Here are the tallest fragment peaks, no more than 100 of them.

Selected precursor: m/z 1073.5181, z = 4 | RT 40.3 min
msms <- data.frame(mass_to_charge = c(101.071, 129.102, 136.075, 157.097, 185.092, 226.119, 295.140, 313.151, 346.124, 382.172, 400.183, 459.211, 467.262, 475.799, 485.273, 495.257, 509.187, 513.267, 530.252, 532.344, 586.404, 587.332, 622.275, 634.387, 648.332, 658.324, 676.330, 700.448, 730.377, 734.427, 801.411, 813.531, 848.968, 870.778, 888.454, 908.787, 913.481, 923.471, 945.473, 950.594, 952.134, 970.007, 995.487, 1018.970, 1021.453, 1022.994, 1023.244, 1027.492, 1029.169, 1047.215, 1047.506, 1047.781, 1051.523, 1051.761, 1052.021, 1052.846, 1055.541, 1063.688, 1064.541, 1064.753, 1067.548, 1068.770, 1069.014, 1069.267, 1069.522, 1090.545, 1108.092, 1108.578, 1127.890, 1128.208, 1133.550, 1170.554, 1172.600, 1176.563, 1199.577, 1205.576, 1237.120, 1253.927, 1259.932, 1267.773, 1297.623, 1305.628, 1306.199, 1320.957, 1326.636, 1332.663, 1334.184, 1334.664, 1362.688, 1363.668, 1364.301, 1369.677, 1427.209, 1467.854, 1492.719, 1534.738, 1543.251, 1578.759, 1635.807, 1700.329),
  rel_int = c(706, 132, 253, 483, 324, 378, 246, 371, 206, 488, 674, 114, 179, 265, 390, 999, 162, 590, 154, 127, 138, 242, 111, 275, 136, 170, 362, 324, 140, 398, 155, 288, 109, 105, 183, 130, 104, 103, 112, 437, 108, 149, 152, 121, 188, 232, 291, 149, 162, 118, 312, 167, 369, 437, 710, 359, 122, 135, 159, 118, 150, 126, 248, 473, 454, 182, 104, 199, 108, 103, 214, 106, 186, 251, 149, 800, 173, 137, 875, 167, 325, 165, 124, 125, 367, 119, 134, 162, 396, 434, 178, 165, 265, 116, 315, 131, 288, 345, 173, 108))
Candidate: SPQSLYSEEIATMEGGHEELYNQNDAEGFIHLNGLRLK selected as M+1 - 0.90
Elemental formula: C186H285N51O64S
Calculated mass: 4289.0335 Da
Matched intensity: 74%
Bond coverage: 28 of 37
Neutral mass: 4290.043 Da (M+1 peak)
Stretches of unproven order: S1-P2, N22-Q23, N24-D25, A26-E27, G28-F29, G34-K38
Ion assignments: y5 (586.404); y6 (700.448); y7 (813.531); y8 (950.594); y8++ (475.799); y9 (1063.688); y9++ (532.344); y11 (1267.773); y11++ (634.387); y13 (1467.854); y13++ (734.427); y15++ (848.968); y17++ (970.007); y18++ (1051.523); y19++ (1108.092); y20++ (1172.600); y21++ (1237.120); y22+++ (870.778); y23++ (1334.184); y24++ (1362.688); y24+++ (908.787); y25++ (1427.209); y26++ (1492.719); y26+++ (995.487); y27++ (1543.251); y27+++ (1029.169); y28++ (1578.759); y28+++ (1052.846); y29+++ (1090.545); y30+++ (1133.550); y31+++ (1176.563); y33+++ (1259.932); y34+++ (1297.623); y35+++ (1326.636); b2 (185.092); b3 (313.151); b4 (400.183); b5 (513.267); b6 (676.330); b9 (1021.453); b11 (1205.576); y1-H2O (129.102); y27-NH3++ (1534.738); b3-H2O (295.140); b4-H2O (382.172); b5-H2O (495.257); b6-H2O (658.324); a2 (157.097); a5 (485.273); a6 (648.332); p-H2O++++ (1068.770); p-NH3++++ (1069.014); PQ internal (226.119); SEE internal (346.124); SEEI internal (459.211); YSEE internal (509.187); Imm-Q (101.071); Imm-Y (136.075); y18++ isotope (1052.021); p-NH3++++ isotope (1069.267); p-NH3++++ 2nd isotope (1069.522)

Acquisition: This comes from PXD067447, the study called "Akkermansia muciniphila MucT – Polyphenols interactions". The sample was sourced from Akkermansia muciniphila ATCC BAA-835. Experimental condition: strain: MucT (ATCC BAA-835); material: cells; medium: basal medium; treatment: vehicle control; time: 12 h. The protease used was trypsin. Acquisition: HCD on Orbitrap Exploris 480.